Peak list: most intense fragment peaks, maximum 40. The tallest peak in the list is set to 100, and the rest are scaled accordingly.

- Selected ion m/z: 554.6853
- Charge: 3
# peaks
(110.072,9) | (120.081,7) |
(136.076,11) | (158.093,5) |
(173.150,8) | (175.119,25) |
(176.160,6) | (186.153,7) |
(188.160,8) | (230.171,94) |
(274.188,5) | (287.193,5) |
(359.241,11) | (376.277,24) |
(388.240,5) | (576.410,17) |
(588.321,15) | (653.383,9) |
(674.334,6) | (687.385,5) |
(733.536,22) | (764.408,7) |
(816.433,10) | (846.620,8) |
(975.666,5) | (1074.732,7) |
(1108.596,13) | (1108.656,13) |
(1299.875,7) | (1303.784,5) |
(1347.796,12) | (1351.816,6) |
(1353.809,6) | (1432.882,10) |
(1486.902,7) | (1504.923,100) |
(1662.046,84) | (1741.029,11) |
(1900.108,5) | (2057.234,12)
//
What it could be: {"(tmt)-GTAEVELK(tmt)K(tmt)": 0.99}
Modified residues: a TMT 6/10/11-plex tag on the N-terminus, a TMT 6/10/11-plex tag on K8 and a TMT 6/10/11-plex tag on K9
Error: +0.5 ppm
Matched intensity: 45%
Cleavages seen: 7 of 8
Protein's organism: Homo sapiens
Precursor neutral mass: 1661.034 Da
Order not shown by the fragments: A3-E4
Peak labels: 230.17 is cleaved tag, 287.19 is b1, 376.28 is y1, 388.24 is b2, 588.32 is b4, 687.39 is b5, 733.54 is y2, 816.43 is b6, 846.62 is y3, 975.67 is y4, 1074.73 is y5, 1662.05 is parent

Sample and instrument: The specimen is from Homo sapiens. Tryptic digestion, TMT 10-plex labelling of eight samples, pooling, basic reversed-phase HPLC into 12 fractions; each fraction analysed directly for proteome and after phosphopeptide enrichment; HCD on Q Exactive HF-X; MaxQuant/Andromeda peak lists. Protease for the digest: trypsin. Measurements were performed with Q Exactive HF-X as the instrument. Note that fragments of known charge are reported as if singly charged.